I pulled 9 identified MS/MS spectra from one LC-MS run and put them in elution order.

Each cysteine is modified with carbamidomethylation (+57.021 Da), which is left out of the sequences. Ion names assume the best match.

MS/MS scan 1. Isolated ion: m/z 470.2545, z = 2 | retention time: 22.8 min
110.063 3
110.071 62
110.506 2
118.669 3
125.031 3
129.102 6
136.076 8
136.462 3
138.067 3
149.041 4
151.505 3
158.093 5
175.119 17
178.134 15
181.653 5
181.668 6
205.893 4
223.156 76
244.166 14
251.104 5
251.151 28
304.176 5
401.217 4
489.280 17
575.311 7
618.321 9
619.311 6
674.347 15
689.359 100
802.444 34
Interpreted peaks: 175.119 (y1 +R), 489.280 (y5), 618.321 (y6 +E), 689.359 (y7 +A), 802.444 (y8 +I), 251.151 (b2 +HI), 158.093 (y1-17), 401.217 (y4-17), 304.176 (b3-18), 223.156 (a2), 110.071 (imm(H))
Proposed sequence: HIAEASGVR
Confidence: confident
Molecular formula: C39H66N14O13; Matched intensity: 76%; Taxon: Mycobacterium tuberculosis; Precursor neutral mass: 938.494 Da

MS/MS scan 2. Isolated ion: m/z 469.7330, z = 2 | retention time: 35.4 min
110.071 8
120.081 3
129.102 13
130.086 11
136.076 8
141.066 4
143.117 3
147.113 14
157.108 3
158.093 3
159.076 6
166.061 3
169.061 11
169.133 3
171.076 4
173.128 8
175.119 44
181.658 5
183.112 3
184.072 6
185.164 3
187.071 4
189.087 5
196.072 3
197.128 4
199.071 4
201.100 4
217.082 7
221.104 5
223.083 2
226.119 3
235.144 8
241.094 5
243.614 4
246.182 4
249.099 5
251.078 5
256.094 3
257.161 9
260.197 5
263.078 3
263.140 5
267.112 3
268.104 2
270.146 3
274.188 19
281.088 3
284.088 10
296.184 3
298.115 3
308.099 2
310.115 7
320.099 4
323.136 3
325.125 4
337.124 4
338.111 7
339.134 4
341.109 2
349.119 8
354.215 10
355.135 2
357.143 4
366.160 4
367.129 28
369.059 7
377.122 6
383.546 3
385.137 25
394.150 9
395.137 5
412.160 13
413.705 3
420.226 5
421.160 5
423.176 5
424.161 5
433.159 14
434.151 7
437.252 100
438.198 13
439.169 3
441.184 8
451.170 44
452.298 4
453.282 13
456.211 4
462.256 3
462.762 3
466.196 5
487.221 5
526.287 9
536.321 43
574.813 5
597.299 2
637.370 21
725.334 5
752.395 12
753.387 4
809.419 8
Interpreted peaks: 175.119 (y1 +R), 274.188 (y2 +V), 437.252 (y3 +Y), 536.321 (y4 +V), 637.370 (y5 +T), 752.395 (y6 +D), 809.419 (y7 +G), 187.071 (b2 +EG), 157.108 (y1-18), 158.093 (y1-17), 257.161 (y2-17), 420.226 (y3-17), 169.061 (b2-18), 284.088 (b3-18), 385.137 (b4-18), 159.076 (a2), 136.076 (imm(Y))
Proposed sequence: EGDTVYVR
Confidence: confident
Molecular formula: C40H63N11O15; Matched intensity: 40%; Taxon: Mycobacterium tuberculosis; Precursor neutral mass: 937.451 Da

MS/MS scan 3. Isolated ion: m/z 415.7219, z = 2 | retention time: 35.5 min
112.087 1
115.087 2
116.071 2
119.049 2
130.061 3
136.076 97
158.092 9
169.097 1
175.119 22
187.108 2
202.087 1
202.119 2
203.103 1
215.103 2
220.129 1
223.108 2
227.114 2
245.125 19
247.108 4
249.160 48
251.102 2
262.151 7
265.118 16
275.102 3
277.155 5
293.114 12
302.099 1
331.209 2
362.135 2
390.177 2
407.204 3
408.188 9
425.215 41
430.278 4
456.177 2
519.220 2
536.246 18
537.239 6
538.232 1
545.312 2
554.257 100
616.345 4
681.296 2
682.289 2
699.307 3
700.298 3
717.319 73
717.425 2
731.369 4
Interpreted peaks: 175.119 (y1 +R), 331.209 (y3 +VG), 430.278 (y4 +V), 616.345 (y6 +AD), 731.369 (y7 +D), 215.103 (b2 +VD), 158.092 (y1-17), 187.108 (a2), 112.087 (imm(R-17))
Proposed sequence: VDADVVGR
Confidence: probable
Molecular formula: C34H59N11O13; Matched intensity: 9%; Taxon: Mycobacterium tuberculosis; Precursor neutral mass: 829.429 Da

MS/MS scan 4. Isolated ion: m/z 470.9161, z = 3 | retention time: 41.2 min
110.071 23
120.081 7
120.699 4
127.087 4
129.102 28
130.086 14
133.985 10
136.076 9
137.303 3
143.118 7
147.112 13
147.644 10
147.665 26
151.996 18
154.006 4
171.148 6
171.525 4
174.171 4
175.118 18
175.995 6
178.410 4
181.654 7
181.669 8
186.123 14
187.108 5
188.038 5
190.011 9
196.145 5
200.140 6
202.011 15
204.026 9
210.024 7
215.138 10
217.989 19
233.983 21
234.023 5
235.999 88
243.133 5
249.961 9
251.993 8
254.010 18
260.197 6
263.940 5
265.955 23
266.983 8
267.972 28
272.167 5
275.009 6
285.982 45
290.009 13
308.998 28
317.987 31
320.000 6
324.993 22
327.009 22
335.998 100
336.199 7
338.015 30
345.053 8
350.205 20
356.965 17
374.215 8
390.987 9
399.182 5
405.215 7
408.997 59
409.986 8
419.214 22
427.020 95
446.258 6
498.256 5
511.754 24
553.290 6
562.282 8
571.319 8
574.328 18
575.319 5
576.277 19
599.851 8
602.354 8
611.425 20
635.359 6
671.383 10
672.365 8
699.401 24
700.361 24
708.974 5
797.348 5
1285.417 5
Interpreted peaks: 147.112 (y1 +K), 260.197 (y2 +I), 187.108 (b2 +SV), 571.319 (b5 +RDL), 700.361 (b6 +E), 419.214 (b7^2 +H), 511.754 (b9^2 +AN), 576.277 (b10^2 +E), 129.102 (y1-18), 130.086 (y1-17), 672.365 (a6), 110.071 (imm(H))
Proposed sequence: SVRDLEHANEIK
Confidence: probable
Molecular formula: C59H99N19O21; Matched intensity: 14%; Taxon: Mycobacterium tuberculosis; Precursor neutral mass: 1409.726 Da

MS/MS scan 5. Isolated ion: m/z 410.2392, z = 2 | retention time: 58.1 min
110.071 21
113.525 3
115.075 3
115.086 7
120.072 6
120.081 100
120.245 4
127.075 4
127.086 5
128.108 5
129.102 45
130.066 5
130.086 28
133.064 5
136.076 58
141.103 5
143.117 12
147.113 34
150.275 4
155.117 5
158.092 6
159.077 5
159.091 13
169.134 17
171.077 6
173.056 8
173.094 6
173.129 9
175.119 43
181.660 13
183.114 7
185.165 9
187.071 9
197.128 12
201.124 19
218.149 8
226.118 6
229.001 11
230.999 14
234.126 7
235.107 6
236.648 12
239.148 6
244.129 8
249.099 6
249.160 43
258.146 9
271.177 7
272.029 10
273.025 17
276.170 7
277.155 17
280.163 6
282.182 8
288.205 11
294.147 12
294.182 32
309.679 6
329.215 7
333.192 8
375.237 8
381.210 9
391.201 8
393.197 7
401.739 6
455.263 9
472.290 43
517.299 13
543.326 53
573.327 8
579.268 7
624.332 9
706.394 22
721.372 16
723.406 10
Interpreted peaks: 175.119 (y1 +R), 288.205 (y2 +L), 375.237 (y3 +S), 472.290 (y4 +P), 236.648 (y4^2), 543.326 (y5 +A), 706.394 (y6 +Y), 277.155 (b2 +LY), 158.092 (y1-17), 271.177 (y2-17), 455.263 (y4-17), 249.160 (a2), 136.076 (imm(Y))
Proposed sequence: LYAPSLR
Confidence: confident
Molecular formula: C38H62N10O10; Matched intensity: 32%; Taxon: Mycobacterium tuberculosis; Precursor neutral mass: 818.464 Da

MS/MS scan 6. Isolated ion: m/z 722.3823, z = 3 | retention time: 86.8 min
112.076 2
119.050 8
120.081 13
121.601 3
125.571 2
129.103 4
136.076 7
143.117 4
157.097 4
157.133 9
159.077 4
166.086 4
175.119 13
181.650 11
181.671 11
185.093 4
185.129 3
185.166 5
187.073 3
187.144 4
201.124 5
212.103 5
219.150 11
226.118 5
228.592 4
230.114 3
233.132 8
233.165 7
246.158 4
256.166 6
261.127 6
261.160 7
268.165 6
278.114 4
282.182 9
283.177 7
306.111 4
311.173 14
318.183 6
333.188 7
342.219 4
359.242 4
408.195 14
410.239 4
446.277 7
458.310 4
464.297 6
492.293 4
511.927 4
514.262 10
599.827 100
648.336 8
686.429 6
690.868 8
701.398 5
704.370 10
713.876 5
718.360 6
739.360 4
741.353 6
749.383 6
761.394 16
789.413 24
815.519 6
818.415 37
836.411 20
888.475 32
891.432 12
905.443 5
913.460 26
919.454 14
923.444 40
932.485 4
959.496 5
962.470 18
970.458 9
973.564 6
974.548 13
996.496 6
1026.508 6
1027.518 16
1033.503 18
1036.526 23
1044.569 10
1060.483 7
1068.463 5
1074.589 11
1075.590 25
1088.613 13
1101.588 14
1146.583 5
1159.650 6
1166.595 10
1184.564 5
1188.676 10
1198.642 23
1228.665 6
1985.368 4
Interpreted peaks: 175.119 (y1 +R), 446.277 (y4 +ALS), 704.370 (y7 +GSN), 761.394 (y8 +G), 818.415 (y9 +G), 919.454 (y10 +T), 185.129 (b2 +AL), 492.293 (b5 +LGH), 815.519 (b8 +PLI), 1088.613 (b11 +SAD), 1159.650 (b12 +A), 1228.665 (b13-18), 157.133 (a2), 464.297 (a5)
Proposed sequence: ALLGHPLISADASTGGGSNALSR
Confidence: confident
Molecular formula: C91H153N29O32; Matched intensity: 15%; Taxon: Mycobacterium tuberculosis; Precursor neutral mass: 2164.125 Da
Another precursor seems to contribute: LFM[Oxidation]LSSTSSDALR (2+, m/z 722.36): 261.160 (b2), 359.242 (y3), 408.195 (b3), 648.336 (y6), 749.383 (y7), 836.411 (y8), 923.444 (y9), 970.458 (b9), 1036.526 (y10)

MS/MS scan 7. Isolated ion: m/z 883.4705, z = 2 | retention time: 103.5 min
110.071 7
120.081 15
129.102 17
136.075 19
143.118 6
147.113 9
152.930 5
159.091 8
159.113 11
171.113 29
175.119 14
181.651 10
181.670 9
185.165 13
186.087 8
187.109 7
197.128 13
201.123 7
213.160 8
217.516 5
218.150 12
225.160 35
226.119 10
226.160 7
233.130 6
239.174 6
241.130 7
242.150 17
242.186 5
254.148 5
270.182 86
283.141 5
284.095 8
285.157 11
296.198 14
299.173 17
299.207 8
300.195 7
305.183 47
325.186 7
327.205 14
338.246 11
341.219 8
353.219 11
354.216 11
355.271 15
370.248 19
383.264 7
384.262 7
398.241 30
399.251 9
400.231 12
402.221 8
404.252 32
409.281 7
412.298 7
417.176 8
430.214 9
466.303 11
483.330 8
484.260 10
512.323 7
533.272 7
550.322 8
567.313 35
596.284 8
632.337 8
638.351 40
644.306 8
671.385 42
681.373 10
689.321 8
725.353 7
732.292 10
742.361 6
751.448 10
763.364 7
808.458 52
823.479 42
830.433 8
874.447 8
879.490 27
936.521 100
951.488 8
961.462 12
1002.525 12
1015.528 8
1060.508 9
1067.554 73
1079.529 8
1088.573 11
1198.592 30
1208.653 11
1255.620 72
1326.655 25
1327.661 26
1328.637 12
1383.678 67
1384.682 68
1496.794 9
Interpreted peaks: 147.113 (y1 +K), 218.150 (y2 +A), 305.183 (y3 +S), 404.252 (y4 +V), 567.313 (y5 +Y), 638.351 (y6 +A), 808.458 (y8 +GI), 879.490 (y9 +A), 936.521 (y10 +G), 1067.554 (y11 +M), 1198.592 (y12 +M), 1255.620 (y13 +G), 1326.655 (y14 +A), 1383.678 (y15 +G), 171.113 (b2 +IG), 270.182 (b3 +V), 383.264 (b4 +L), 830.433 (b9), 129.102 (y1-18), 201.123 (y2-17), 681.373 (b8-18), 143.118 (a2), 242.186 (a3), 355.271 (a4), 159.113 (internal-VS-28), 185.165 (internal-VL-28), 186.087 (internal-GAG), 187.109 (internal-VS), 213.160 (internal-VL), 242.150 (internal-LGA), 299.173 (internal-LGAG), 327.205 (internal-GVLG), 341.219 (internal-VLGA), 136.075 (imm(Y)), 1327.661 (y14 isotope), 1384.682 (y15 isotope)
Proposed sequence: IGVLGAGMMGAGIAYVSAK
Confidence: confident
Molecular formula: C78H132N20O22S2; Matched intensity: 60%; Taxon: Mycobacterium tuberculosis; Precursor neutral mass: 1764.926 Da

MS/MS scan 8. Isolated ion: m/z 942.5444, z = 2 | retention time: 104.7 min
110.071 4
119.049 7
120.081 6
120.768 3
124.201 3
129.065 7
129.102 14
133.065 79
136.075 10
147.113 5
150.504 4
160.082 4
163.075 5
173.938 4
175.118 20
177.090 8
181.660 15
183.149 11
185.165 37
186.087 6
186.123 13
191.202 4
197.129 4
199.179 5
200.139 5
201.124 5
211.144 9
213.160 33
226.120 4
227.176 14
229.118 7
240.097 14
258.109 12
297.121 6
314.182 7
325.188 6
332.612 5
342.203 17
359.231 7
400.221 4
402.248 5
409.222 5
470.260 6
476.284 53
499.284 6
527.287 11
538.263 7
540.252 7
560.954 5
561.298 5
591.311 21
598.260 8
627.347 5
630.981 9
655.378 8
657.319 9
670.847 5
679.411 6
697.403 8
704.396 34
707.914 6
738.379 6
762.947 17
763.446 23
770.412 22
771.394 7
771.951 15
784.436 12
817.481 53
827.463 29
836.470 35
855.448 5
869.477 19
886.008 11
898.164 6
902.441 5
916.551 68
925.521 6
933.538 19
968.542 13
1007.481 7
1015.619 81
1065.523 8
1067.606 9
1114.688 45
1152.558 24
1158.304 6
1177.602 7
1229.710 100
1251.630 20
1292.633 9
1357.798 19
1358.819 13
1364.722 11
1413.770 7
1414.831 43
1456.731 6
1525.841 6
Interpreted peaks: 175.118 (y1 +R), 476.284 (y4 +SIT), 591.311 (y5 +D), 704.396 (y6 +L), 817.481 (y7 +L), 916.551 (y8 +V), 1015.619 (y9 +V), 1114.688 (y10 +V), 1229.710 (y11 +D), 1357.798 (y12 +K), 679.411 (y12^2), 1414.831 (y13 +G), 707.914 (y13^2), 771.951 (y14^2 +Q), 836.470 (y15^2 +E), 886.008 (y16^2 +V), 213.160 (b2 +LV), 342.203 (b3 +E), 470.260 (b4 +Q), 527.287 (b5 +G), 655.378 (b6 +K), 770.412 (b7 +D), 869.477 (b8 +V), 968.542 (b9 +V), 1067.606 (b10 +V), 1525.841 (y14-17), 762.947 (y14-18^2), 763.446 (y14-17^2), 827.463 (y15-18^2), 185.165 (a2), 933.538 (parent-18^2), 186.087 (internal-QG), 186.123 (internal-GK), 199.179 (internal-LL-28), 201.124 (internal-SI), 227.176 (internal-LL), 229.118 (internal-VE), 240.097 (internal-EQ-18), 258.109 (internal-EQ), 314.182 (internal-QGK), 400.221 (internal-GKDV)
Proposed sequence: LVEQGKDVVVLLDSITR
Confidence: confident
Molecular formula: C83H146N22O27; Matched intensity: 66%; Taxon: Mycobacterium tuberculosis; Precursor neutral mass: 1883.074 Da

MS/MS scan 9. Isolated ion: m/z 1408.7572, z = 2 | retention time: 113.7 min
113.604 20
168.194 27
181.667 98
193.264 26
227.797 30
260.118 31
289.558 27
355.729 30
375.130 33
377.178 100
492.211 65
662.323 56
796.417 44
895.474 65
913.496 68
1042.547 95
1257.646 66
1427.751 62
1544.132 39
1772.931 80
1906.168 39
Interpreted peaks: 377.178 (y3 +SDR), 492.211 (y4 +D), 662.323 (y6 +AV), 1042.547 (y10), 1257.646 (y12 +NT), 1427.751 (y14 +GL), 1772.931 (y17 +PFT), 913.496 (b10-18)
Proposed sequence: LLAGSTTSTVLPFTGLNTPLAVAVDSDR
Confidence: probable
Molecular formula: C124H206N32O42; Matched intensity: 54%; Taxon: Mycobacterium tuberculosis; Precursor neutral mass: 2815.500 Da

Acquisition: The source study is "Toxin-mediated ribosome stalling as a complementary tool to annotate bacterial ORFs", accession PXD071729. Organism(s): Mycobacterium tuberculosis H37Rv. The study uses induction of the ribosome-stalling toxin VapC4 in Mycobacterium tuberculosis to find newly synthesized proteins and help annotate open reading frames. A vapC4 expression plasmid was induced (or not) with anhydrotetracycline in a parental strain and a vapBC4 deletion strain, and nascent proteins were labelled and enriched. Peptides were generated by digestion with trypsin. Which instrument? Orbitrap Eclipse.